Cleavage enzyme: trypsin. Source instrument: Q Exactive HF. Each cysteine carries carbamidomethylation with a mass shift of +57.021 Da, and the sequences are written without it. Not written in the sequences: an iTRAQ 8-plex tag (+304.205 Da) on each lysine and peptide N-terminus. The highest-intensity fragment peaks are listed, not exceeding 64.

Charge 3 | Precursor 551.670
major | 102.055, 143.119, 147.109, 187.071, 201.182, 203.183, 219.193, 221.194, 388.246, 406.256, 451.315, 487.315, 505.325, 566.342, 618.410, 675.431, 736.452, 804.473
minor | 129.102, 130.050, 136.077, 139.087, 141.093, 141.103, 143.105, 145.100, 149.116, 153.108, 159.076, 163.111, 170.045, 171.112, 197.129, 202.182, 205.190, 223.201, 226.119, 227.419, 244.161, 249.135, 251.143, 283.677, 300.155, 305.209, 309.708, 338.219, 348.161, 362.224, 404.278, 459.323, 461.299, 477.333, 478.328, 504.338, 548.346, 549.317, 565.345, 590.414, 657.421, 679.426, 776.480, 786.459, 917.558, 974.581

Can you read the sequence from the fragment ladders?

The precursor sits at m/z 551.670 with charge 3+, so the neutral mass is 1651.988 Da.

y series, C-terminal end first, starting from the mass of water plus a proton (19.018):
y1 451.315: +432.297 = K(+304.21)
y2 566.342: +115.027 = tentatively D
y3 679.426: +113.084 = L/I
y4 736.452: +57.026 = G
What remains between the final y ion and the whole peptide (MH+)? 916.54 = unidentified residues

Stepping through the b ions from the N-terminus, beginning from a proton (1.007):
b1 406.256: +405.249 = T with the terminal +304.21
b2 505.325: +99.069 = V
b3 618.410: +113.085 = L/I
b4 675.431: +57.021 = G
b5 804.473: +129.042 = E
b6 917.558: +113.085 = L/I
b7 974.581: +57.023 = G
From the last b ion to the whole peptide (MH+ - H2O): 660.40 = unidentified residues

Sequence with mass gaps: TVLGELGL(115.027 Da)K. L = Leu or Ile.

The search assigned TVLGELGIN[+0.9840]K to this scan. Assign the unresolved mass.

Gap 115.027 -> N[+0.9840] (115.027)
Whole peptide: calculated 1651.997 Da, measured 1651.988.

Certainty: very high
Annotation: y2 = 566.342 | b5 = 804.473 | b2 = 505.325 | y1 = 451.315 | b1 = 406.256 | b4 = 675.431 | b3 = 618.410 | int(LG-CO) = 143.119 | Imm-E = 102.055 | b2-H2O = 487.315 | y4 = 736.452 | int(GE) = 187.071 | a5 = 776.480 | b7 = 974.581 | intact tag = 305.209 | a2 = 477.333 | int(LG) = 171.112 | b6 = 917.558 | y3 = 679.426 | y2-NH3 = 549.317 | int(LGE) = 300.155 | a3 = 590.414 | int(GE-CO) = 159.076 | y2^2+ = 283.677 | b4-H2O = 657.421 | b5-H2O = 786.459